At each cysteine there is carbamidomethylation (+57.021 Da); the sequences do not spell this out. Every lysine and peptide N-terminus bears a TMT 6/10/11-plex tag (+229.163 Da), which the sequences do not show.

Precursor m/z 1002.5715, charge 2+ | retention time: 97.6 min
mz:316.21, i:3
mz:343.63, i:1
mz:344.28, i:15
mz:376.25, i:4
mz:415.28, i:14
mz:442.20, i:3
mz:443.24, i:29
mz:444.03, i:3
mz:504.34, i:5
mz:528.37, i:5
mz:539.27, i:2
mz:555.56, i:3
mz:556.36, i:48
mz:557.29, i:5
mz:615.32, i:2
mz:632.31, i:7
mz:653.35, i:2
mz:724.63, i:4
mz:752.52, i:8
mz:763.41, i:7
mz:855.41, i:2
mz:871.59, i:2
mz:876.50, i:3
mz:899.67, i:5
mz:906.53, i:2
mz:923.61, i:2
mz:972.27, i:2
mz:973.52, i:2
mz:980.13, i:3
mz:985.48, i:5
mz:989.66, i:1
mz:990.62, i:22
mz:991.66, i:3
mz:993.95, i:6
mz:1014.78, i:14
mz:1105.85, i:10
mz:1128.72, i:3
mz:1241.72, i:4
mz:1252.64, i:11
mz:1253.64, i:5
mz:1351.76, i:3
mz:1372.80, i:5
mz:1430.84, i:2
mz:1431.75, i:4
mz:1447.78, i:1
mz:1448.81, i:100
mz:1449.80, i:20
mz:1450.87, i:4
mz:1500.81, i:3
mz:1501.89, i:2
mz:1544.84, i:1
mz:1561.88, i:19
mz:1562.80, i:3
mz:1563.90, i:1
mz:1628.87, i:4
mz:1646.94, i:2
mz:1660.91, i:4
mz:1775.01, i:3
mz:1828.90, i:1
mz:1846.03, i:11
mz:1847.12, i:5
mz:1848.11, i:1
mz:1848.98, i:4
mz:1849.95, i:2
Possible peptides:
* NVLPVFDNLMQQK, probability 99%
Modified residues: only the fixed ones
Chemical formula: C85[13C]8H152N20[15N]2O24S
Precursor mass error: +0.2 ppm
Cleavages seen: 12 of 12
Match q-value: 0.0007
Source protein: Cathepsin D (CTSD, P07339)
Organism: Homo sapiens
Peak identities:
y(1)+ +K: 376.25
y(2)+ +Q: 504.34
y(3)+ +Q: 632.31
y(4)+ +M: 763.41
y(5)+ +L: 876.50
y(6)+ +N: 990.62
y(8)+ +FD: 1252.64
y(9)+ +V: 1351.76
y(10)+ +P: 1448.81
y(11)+ +L: 1561.88
y(12)+ +V: 1660.91
b(1)+ +N: 344.28
b(2)+ +V: 443.24
b(3)+ +L: 556.36
b(5)+ +PV: 752.52
b(6)+ +F: 899.67
b(7)+ +D: 1014.78
b(8)+ +N: 1128.72
b(9)+ +L: 1241.72
b(10)+ +M: 1372.80
b(11)+ +Q: 1500.81
b(12)+ +Q: 1628.87
y(6)-NH3+: 973.52
y(10)-H2O+: 1430.84
y(10)-NH3+: 1431.75
y(11)-NH3+: 1544.84
b(3)-NH3+: 539.27
a(1)+: 316.21
a(2)+: 415.28
a(3)+: 528.37
a(5)+: 724.63
a(6)+: 871.59
b(3)+ isotope: 557.29
y(6)+ isotope: 991.66
y(8)+ isotope: 1253.64
y(10)+ isotope: 1449.80
b(11)+ isotope: 1501.89
y(11)+ isotope: 1562.80

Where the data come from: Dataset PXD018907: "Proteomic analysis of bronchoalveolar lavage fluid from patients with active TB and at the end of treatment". Sample species: Homo sapiens. The sample: material: bronchoalveolar lavage fluid supernatant; mixed groups: active TB pretreatment and end of treatment in one TMT set; extract: albumin and IgG depleted, C18 StageTip fractionated peptides; fraction: fraction 8. Digestion: trypsin. Peptides were fragmented with CID and the spectra were recorded on Orbitrap Fusion Lumos. Fragment masses are of low resolution, good to about 0.5 m/z.